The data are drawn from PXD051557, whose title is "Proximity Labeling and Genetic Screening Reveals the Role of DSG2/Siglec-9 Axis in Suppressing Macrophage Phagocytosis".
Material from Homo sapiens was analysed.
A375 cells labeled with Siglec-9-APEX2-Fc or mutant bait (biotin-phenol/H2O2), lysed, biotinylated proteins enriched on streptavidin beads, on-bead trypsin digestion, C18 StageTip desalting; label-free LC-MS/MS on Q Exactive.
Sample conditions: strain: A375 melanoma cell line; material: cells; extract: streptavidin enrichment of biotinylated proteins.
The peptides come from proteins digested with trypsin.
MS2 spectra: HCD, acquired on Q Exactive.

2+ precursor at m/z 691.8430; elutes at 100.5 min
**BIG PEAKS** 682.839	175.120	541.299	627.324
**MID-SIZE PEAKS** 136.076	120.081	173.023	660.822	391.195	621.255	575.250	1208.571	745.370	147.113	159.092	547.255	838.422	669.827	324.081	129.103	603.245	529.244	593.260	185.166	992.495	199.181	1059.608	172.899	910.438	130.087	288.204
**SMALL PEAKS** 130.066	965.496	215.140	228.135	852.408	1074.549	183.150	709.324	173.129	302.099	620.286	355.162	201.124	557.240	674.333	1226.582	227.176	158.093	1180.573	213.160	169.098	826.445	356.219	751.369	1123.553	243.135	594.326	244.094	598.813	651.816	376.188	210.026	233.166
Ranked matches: no reliable match